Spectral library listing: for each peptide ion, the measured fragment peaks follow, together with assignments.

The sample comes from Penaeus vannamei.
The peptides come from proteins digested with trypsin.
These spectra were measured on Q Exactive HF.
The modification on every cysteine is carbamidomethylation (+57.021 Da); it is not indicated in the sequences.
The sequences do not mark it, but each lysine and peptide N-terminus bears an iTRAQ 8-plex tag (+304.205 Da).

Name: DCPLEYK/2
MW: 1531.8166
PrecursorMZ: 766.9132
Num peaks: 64
110.071 7
136.075 8 imm(Y)
139.086 5
141.093 7
143.101 23
143.110 9
145.099 36
145.110 10
147.110 10
149.117 4
159.104 5
160.088 6
161.110 10
163.111 19
175.119 9
183.149 5
188.110 10
188.151 5
201.182 100
203.183 14
205.190 5
219.192 62
219.567 8
219.588 4
221.193 8
223.201 4
233.132 6
305.208 16
322.236 6
323.218 6
340.185 6 int PLE
419.236 7
420.237 81 b1
451.316 35 y1
489.258 10
507.261 8
552.277 18 a2
580.266 40 b2
614.379 22 y2
622.289 7
649.348 5
677.327 8 b3
679.304 4
722.421 4
738.352 5
743.420 11 y3
748.326 4
757.901 5 parent-H2O²⁺
762.405 10 a4
790.407 15 b4
809.391 5
891.445 8 a5
919.445 25 b5
953.564 16 y5
1082.512 9 b6
1100.522 5
1113.577 11 y6
1210.620 5
1211.595 4
1228.613 39
1314.631 9
1372.702 7
1388.716 5
1390.715 10
Estimated confidence: 98%